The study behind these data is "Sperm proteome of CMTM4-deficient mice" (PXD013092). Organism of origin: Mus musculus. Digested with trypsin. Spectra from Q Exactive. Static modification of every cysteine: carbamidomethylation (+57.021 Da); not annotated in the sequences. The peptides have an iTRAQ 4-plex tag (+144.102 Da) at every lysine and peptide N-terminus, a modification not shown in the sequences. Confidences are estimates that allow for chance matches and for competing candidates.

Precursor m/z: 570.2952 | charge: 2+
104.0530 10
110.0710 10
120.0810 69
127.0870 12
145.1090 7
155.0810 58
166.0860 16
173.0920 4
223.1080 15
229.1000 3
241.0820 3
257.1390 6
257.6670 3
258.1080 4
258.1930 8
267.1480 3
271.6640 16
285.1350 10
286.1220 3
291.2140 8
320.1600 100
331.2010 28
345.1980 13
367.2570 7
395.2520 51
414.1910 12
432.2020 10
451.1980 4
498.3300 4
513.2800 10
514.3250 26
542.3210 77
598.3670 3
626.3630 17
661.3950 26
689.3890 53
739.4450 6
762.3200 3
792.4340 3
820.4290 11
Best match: LHFFMPGF
Estimated confidence: firm
Modifications: only the fixed ones; Chemical formula: C55[13C]3H78N11[15N]O10S; Theoretical neutral mass: 1138.5756 Da; Mass error: +0.3 ppm; Share of listed intensity explained: 83%; Bonds covered: 7 of 7; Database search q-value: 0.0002; Observed mass: 1138.576 Da; Peptide ends: one end was not made by the enzyme
Matched peaks: [(320.16, "y3"), (542.32, "b3"), (120.08, "imm F"), (155.08, "internal-PG"), (689.39, "b4"), (395.25, "b2"), (661.40, "a4"), (514.33, "a3"), (166.09, "y1"), (223.11, "y2"), (345.20, "b4(2+)"), (127.09, "internal-PG-CO"), (820.43, "b5"), (285.14, "internal-HF"), (110.07, "imm H"), (432.20, "internal-HFF"), (104.05, "imm M"), (258.19, "b1"), (145.11, "cleaved tag"), (367.26, "a2"), (257.14, "internal-HF-CO"), (451.20, "y4"), (286.12, "internal-MPG"), (792.43, "a5"), (229.10, "internal-MP")]